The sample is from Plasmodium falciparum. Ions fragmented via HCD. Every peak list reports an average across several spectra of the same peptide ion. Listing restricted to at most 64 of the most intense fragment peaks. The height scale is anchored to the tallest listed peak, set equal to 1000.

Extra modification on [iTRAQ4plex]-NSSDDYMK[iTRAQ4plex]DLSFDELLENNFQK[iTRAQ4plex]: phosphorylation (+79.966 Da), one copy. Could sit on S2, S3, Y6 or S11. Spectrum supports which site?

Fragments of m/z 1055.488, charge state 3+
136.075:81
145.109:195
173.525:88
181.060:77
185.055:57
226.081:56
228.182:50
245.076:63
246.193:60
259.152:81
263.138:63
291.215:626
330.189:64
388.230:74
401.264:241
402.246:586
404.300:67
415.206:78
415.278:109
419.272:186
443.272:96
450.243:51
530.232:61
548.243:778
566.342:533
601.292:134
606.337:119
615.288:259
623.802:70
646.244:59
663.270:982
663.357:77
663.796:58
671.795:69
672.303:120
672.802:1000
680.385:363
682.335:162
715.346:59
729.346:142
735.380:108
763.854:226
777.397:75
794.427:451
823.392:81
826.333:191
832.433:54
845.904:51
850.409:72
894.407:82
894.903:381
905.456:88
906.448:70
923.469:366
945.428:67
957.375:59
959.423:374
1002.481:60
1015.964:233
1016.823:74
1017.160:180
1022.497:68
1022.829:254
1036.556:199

S11 bears the modification, and the peptide is [iTRAQ4plex]-NSSDDYMK[iTRAQ4plex]DLS[Phospho]FDELLENNFQK[iTRAQ4plex]. It is S11, and not Y6, that fits b8++ at 615.288, b9++ at 672.802 and b6 at 826.333. b4 at 548.243, b5 at 663.270 and b9++ at 672.802 will fit S11 but will not fit S3. The ions b4 at 548.243, b5 at 663.270 and b9++ at 672.802 fit S11 and not S2.

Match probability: 99%
Peak assignments:
* 672.80 = b9++
* 663.27 = b5
* 548.24 = b4
* 291.22 = y1
* 402.25 = y2-NH3
* 566.34 = y3
* 794.43 = y5
* 894.90 = b13-H3PO4++
* 959.42 = b14-H3PO4++
* 923.47 = y6
* 680.39 = y4
* 615.29 = b8++
* 1022.83 = prec-H3PO4+++
* 401.26 = y2-H2O
* 1015.96 = b15-H3PO4++
* 763.85 = b11-H3PO4++
* 1036.56 = y7
* 145.11 = intact tag
* 826.33 = b6
* 419.27 = y2
* 682.34 = int DYMK[iTRAQ4plex]
* 729.35 = b10++
* 905.46 = y6-H2O
* 136.08 = immonium Y
* 259.15 = b1
* 415.21 = b3-H2O
* 663.36 = y4-NH3
* 777.40 = y5-NH3
* 388.23 = int K[iTRAQ4plex]D
* 906.45 = y6-NH3
* 245.08 = int DE
* 530.23 = b4-H2O
* 646.24 = b5-NH3
* 957.38 = b7
* 663.80 = b9-H2O++